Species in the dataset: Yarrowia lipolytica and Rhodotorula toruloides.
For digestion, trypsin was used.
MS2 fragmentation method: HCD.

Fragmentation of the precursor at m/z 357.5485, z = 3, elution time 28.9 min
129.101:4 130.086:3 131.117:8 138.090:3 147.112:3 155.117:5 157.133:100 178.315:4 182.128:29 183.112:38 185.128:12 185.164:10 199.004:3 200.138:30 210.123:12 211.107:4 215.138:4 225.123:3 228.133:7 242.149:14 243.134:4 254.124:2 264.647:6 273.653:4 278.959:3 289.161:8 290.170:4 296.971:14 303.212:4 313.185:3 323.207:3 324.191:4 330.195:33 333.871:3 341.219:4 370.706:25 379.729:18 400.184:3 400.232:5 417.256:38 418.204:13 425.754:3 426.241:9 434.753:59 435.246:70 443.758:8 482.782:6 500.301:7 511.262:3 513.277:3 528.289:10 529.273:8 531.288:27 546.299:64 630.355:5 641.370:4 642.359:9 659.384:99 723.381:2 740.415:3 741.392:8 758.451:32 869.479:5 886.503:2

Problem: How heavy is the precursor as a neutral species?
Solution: In daltons, 1069.624, from (m/z − 1.00728) × 3.

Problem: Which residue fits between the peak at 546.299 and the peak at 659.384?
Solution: Observed difference: 113.085. Matching residue: leucine or isoleucine (L/I). Residue mass: 113.084.

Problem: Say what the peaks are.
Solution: a2 (157.133), y5 (659.384), y7-NH3^2 (435.246), y4 (546.299), y7-H2O^2 (434.753), y3 (417.256), y5^2 (330.195), y6 (758.451), internal QV-CO (200.138), y6^2 (379.729), internal LQ (242.149), b2 (185.128), y4-H2O (528.289), y5-NH3 (642.359), y4-NH3 (529.273), y7^2 (443.758), y8^2 (500.301), internal QV (228.133), y4-H2O^2 (264.647), y3-NH3 (400.232), y7-NH3 (869.479), y5-H2O (641.370), y1-H2O (129.101), y4^2 (273.653), internal LQV (341.219), y2 (303.212), internal LE-CO (215.138), internal LE (243.134), internal LENR (513.277), internal LE-H2O (225.123), b3 (313.185), y1-NH3 (130.086), y1 (147.112), y8^3 (333.871), y7 (886.503)

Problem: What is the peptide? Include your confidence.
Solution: ALQVLENRK [near certain, 99%]